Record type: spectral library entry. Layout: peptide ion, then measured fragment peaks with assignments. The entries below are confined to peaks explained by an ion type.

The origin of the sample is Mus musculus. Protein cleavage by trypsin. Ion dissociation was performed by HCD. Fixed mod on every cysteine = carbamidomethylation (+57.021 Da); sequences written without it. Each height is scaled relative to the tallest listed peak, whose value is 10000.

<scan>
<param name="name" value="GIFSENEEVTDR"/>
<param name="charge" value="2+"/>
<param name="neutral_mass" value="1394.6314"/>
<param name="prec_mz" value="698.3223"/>
<mass>102.055 120.081 143.118 158.092 171.113 173.129 175.119 189.087 199.071 201.124 207.113 216.097 217.082 217.097 226.082 235.107 244.092 290.145 318.181 331.125 373.135 374.166 387.205 391.193 405.212 490.261 601.293 619.304 730.336 748.346 845.363 862.389 973.421 974.409 991.431 1060.452 1061.441 1078.464 1225.531</mass>
<rel>472 10000 4673 173 1715 152 2849 311 302 164 1113 159 421 659 253 1212 391 515 568 201 319 163 186 2123 151 1669 287 1636 222 1202 404 2881 381 311 1544 347 295 3745 1458</rel>
<assignment>"imm. E" "imm. F" "a_2" "y_1-NH3" "b_2" "internal VT-CO" "y_1" "internal SE-CO" "internal SE-H2O" "internal VT" "internal FS-CO" "internal EN-CO" "internal SE" "internal FS-H2O" "internal EN-H2O" "internal FS" "internal EN" "y_2" "b_3" "internal SEN" "internal ENE" "y_3-NH3" "b_4-H2O" "y_3" "b_4" "y_4" "y_5-H2O" "y_5" "y_6-H2O" "y_6" "y_7-NH3" "y_7" "y_8-H2O" "y_8-NH3" "y_8" "y_9-H2O" "y_9-NH3" "y_9" "y_10"</assignment>
</scan>
P(correct): 99%

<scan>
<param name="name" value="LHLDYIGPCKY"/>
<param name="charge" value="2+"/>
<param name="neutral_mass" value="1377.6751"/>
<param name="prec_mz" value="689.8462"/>
<mass>110.072 127.087 133.043 136.076 155.082 223.155 230.096 251.150 258.091 289.133 293.150 310.176 315.112 364.234 366.177 386.185 392.182 443.207 470.205 479.261 529.241 567.260 614.330 624.280 633.302 642.325 727.414 737.363 755.410 812.430 900.429 1015.455 1069.514 1128.539</mass>
<rel>2715 279 1122 697 436 2642 442 10000 1482 1219 277 1779 2145 2208 488 1705 479 1464 406 918 542 1520 845 2861 1289 1697 353 730 1024 1013 847 1220 367 2231</rel>
<assignment>"imm. H" "internal GP-CO" "imm. C(cam)" "imm. Y" "internal GP" "a_2" "internal PC-CO" "b_2" "internal PC" "internal CK" "y_2-NH3" "y_2" "internal GPC" "b_3" "internal HLD" "internal PCK" "internal LDY" "internal GPCK" "y_3" "b_4" "internal HLDY" "y_4" "a_5" "y_5" "y_10(2+)" "b_5" "a_6" "y_6" "b_6" "b_7" "y_7" "y_8" "b_9" "y_9"</assignment>
</scan>
P(correct): 99%

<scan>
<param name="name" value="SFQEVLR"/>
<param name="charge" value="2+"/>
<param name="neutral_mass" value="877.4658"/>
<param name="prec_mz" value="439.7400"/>
<mass>101.071 102.055 120.081 158.093 175.119 207.113 235.108 240.098 258.109 271.176 276.134 288.203 313.684 357.177 363.166 370.245 387.271 387.711 431.224 498.303 516.314 626.362 627.346 644.372 773.432 791.440</mass>
<rel>1118 142 2722 279 2246 10000 867 151 392 450 241 1046 1576 222 177 135 1406 163 145 297 2827 682 1600 5566 172 143</rel>
<assignment>"imm. Q" "imm. E" "imm. F" "y_1-NH3" "y_1" "a_2" "b_2" "internal QE-H2O" "internal QE" "y_2-NH3" "internal FQ" "y_2" "y_5-H2O(2+)" "internal QEV" "b_3" "y_3-NH3" "y_3" "y_6-NH3(2+)" "precursor-NH3(2+)" "y_4-H2O" "y_4" "y_5-H2O" "y_5-NH3" "y_5" "y_6-H2O" "y_6"</assignment>
</scan>
P(correct): 99%

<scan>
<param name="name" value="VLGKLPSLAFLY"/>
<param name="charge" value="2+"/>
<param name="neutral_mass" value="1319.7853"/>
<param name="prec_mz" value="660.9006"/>
<mass>120.081 136.075 182.081 185.165 186.123 191.118 213.159 219.113 233.164 261.159 280.165 295.165 298.176 299.208 332.196 369.212 398.276 404.767 431.282 440.286 493.348 511.360 516.281 629.365 808.528 851.567 861.551 879.565 998.639 1026.631 1108.636</mass>
<rel>10000 732 1841 3384 1327 196 1764 465 1477 1012 338 2473 484 198 363 745 320 372 195 811 496 1114 537 684 940 345 404 4172 361 2064 363</rel>
<assignment>"imm. F" "imm. Y" "y_1" "a_2" "internal GK" "internal AF-CO" "b_2" "internal AF" "internal FL-CO" "internal FL" "internal LPS-H2O" "y_2" "internal LPS" "internal LGK" "internal LAF" "internal PSLA" "b_4" "b_8(2+)" "b_9-H2O(2+)" "b_9(2+)" "b_5-H2O" "b_5" "internal PSLAF" "internal PSLAFL" "b_8" "a_9" "b_9-H2O" "b_9" "a_10" "b_10" "y_10"</assignment>
</scan>
P(correct): 99%

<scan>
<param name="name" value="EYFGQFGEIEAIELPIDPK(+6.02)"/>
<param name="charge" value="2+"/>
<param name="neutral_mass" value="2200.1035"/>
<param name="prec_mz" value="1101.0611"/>
<mass>101.071 120.081 135.122 136.076 153.133 183.149 186.087 187.071 205.097 211.144 215.139 232.175 243.133 250.185 265.118 275.102 283.142 293.113 311.139 314.170 326.170 333.155 334.138 365.212 422.171 427.255 439.255 440.182 443.214 479.193 496.218 575.349 607.248 625.259 688.432 754.318 817.477 930.559 1001.598 1130.639 1243.727 1429.786 1576.851</mass>
<rel>1066 5435 1028 1020 739 662 1097 541 1216 529 625 1230 831 10000 2529 735 504 2683 557 1087 3596 3848 952 1395 1946 589 1313 753 698 901 1102 8560 752 673 1797 1089 1409 836 988 1342 720 1108 547</rel>
<assignment>"imm. Q" "imm. F" "y_1-H2O" "imm. Y" "y_1" "internal LP-CO" "internal GQ" "internal GE" "internal FG" "internal LP" "internal EI-CO" "y_2-H2O" "internal EI" "y_2" "a_2" "b_2-H2O" "internal YF-CO" "b_2" "internal YF" "internal IEA" "internal PID" "internal FGQ" "internal FGE" "y_3" "b_3-H2O" "internal IEAI" "internal LPID" "b_3" "internal EIEA" "b_4-H2O" "internal YFGQ" "y_5" "b_5-H2O" "b_5" "y_6" "b_6-H2O" "y_7" "y_8" "y_9" "y_10" "y_11" "y_13" "y_14"</assignment>
</scan>
P(correct): 99%